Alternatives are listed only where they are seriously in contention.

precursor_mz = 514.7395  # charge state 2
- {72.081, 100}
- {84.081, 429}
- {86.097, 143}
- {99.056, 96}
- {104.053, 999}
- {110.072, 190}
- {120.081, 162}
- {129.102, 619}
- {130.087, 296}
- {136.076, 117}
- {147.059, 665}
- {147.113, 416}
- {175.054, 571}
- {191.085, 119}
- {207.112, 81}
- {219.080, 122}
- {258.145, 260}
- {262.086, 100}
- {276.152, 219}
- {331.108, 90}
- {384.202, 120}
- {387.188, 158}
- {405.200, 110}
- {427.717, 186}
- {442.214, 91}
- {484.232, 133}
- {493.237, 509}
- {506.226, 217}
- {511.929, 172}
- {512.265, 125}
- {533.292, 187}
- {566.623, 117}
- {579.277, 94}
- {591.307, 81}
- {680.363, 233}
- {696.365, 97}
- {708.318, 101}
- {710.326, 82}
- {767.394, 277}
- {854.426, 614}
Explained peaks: 84.081 [immonium K-17], 104.053 [immonium M], 120.081 [immonium F], 129.102 [y1-18], 130.087 [y1-17], 147.059 [a1], 147.113 [y1], 175.054 [b1], 258.145 [y2-18], 262.086 [b2], 276.152 [y2], 331.108 [b3-18], 384.202 [y6^2], 387.188 [y3-18], 405.200 [y3], 427.717 [y7^2], 506.226 [parent-17^2], 533.292 [y4], 680.363 [y5], 767.394 [y6], 854.426 [y7]
Top hit: (carb)-MSSFKEEK
Confidence: secure, 99%
Mods: carbamylation on the N-terminus
Calculated monoisotopic mass: 1027.4644 Da
Precursor error: +0.0 ppm
Source protein: Scaffold attachment factor B2 (SAFB2, Q14151)
Organism: Homo sapiens
Observed mass: 1027.464 Da

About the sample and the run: Taxon: Homo sapiens. The sample: strain: U2OS; treatment: untreated; time: 0 h; extract: His10-SUMO-2 conjugate purification (denaturing). Enzyme used for proteolysis: trypsin. The experiment used HCD for fragmentation.